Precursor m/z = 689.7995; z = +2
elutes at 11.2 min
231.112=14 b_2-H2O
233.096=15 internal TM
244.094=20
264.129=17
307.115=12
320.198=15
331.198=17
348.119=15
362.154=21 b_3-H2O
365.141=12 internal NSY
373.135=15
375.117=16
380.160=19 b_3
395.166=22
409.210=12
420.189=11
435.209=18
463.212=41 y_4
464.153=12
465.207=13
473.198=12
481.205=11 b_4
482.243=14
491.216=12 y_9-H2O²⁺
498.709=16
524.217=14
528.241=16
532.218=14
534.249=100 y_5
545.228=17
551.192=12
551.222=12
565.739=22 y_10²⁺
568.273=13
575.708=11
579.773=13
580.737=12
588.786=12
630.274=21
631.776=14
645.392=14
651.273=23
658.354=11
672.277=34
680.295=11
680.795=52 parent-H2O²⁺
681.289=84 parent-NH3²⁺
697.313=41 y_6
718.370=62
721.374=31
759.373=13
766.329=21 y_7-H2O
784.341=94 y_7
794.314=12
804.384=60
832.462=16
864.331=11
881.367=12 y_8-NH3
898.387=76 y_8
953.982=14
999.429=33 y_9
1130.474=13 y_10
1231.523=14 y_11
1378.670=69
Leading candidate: FTMTNSYANDSK, 0.99
PTMs: none; Molecular formula: C58H87N15O22S; Precursor mass error: -1.9 ppm; Cleavages seen: 8 of 11; Protein's organism: Saccharomyces cerevisiae; Order not fixed by the main ion series: N9-K12

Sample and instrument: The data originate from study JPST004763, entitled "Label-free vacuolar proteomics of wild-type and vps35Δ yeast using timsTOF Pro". This sample is of Saccharomyces cerevisiae origin. Experimental condition: strain: BY4741; material: isolated vacuoles; genotype: vps35 deletion; time: stationary phase. The sample was digested using trypsin. The instrument was timsTOF Pro.